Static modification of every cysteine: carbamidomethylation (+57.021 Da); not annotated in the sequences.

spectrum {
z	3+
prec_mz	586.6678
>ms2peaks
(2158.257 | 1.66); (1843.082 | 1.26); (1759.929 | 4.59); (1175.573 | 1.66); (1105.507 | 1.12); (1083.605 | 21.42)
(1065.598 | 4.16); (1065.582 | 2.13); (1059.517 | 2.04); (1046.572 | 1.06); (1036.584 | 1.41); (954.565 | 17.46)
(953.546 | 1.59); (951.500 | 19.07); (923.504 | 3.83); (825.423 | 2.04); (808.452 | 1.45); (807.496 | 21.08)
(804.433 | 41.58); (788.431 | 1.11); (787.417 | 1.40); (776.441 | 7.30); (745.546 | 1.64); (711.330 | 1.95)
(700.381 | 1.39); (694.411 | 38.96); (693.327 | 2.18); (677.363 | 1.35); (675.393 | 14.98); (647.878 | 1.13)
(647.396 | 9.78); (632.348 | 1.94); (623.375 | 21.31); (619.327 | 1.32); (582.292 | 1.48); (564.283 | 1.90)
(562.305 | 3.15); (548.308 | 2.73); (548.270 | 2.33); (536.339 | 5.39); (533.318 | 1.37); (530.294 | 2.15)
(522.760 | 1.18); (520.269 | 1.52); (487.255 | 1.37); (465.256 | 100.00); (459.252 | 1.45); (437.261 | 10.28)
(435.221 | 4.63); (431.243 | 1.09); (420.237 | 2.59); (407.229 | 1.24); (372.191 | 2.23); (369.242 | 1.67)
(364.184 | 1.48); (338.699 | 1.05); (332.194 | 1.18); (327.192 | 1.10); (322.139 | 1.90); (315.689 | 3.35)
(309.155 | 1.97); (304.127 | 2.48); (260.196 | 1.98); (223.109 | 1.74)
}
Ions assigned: [(260.196, "y2"), (536.339, "y4"), (623.375, "y5"), (694.411, "y6"), (807.496, "y7"), (954.565, "y8"), (1083.605, "y9"), (465.256, "b4"), (562.305, "b5"), (675.393, "b6"), (804.433, "b7"), (951.500, "b8"), (1065.598, "y9-H2O"), (1046.572, "b9-H2O"), (437.261, "a4"), (647.396, "a6"), (776.441, "a7"), (923.504, "a8"), (304.127, "internal-ASY-H2O"), (309.155, "internal-PPN"), (322.139, "internal-ASY"), (332.194, "internal-FLA"), (364.184, "internal-SYL"), (435.221, "internal-LASY"), (487.255, "internal-PIEF")]
Proposed peptide: RPPNPIEFLASYLLK, probability 99%
PTMs: none; Monoisotopic mass: 1756.9876 Da; Precursor mass error: -3.4 ppm; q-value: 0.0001; Order taken from the database: R1-N4, Y12-L13, L14-K15

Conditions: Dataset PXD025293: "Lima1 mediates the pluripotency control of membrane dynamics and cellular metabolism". This one is from Mus musculus. Experimental condition: treatment: proximity-dependent biotinylation of Lima1 interactors; extract: anti-biotin antibody enrichment of biotinylated peptides. Cleavage enzyme: trypsin. Mass spectrometer: timsTOF Pro. Charge deconvolution was applied to those fragments whose charge was readable.